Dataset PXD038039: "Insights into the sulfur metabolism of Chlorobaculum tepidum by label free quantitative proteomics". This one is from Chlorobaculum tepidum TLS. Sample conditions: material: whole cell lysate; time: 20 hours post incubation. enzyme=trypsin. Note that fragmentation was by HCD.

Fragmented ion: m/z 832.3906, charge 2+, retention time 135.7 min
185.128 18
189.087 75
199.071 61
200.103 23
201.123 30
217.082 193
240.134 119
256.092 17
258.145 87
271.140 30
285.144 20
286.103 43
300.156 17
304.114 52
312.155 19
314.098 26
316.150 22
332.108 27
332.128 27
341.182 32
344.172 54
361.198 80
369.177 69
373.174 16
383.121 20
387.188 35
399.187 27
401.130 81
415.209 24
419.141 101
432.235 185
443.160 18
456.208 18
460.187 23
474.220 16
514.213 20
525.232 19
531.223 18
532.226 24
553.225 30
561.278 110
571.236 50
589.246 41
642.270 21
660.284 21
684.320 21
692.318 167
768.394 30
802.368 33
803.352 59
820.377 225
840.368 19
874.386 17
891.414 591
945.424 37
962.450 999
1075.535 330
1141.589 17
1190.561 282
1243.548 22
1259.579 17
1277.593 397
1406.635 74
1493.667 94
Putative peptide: GLSESDIAAQMEAWR (almost certain)
Modifications: none | Chemical formula: C70H110N20O25S | Theoretical neutral mass: 1662.7672 Da | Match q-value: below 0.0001 | Source protein: Small ribosomal subunit protein bS16 (rpsP, Q8KD88) | Residues: 88-102 | Protein's organism: Chlorobaculum tepidum
Fragment assignments: 185.128 [int. IA]; 189.087 [int. SE-CO]; 199.071 [int. SE-H2O]; 200.103 [int. AQ]; 201.123 [int. LS]; 217.082 [int. SE]; 240.134 [b3-H2O]; 258.145 [b3]; 271.140 [int. AAQ]; 286.103 [int. SES-H2O]; 300.156 [int. DIA]; 304.114 [int. SES]; 314.098 [int. ESD-H2O]; 316.150 [int. SDI]; 332.108 [int. ESD]; 332.128 [int. MEA]; 344.172 [y2-NH3]; 361.198 [y2]; 369.177 [b4-H2O]; 387.188 [b4]; 415.209 [y3-NH3]; 419.141 [int. SESD]; 432.235 [y3]; 456.208 [b5-H2O]; 460.187 [int. AQME]; 474.220 [b5]; 561.278 [y4]; 571.236 [b6-H2O]; 589.246 [b6]; 684.320 [b7-H2O]; 692.318 [y5]; 802.368 [y6-H2O]; 803.352 [y6-NH3]; 820.377 [y6]; 874.386 [y7-NH3]; 891.414 [y7]; 945.424 [y8-NH3]; 962.450 [y8]; 1075.535 [y9]; 1190.561 [y10]; 1259.579 [y11-H2O]; 1277.593 [y11]; 1406.635 [y12]; 1493.667 [y13]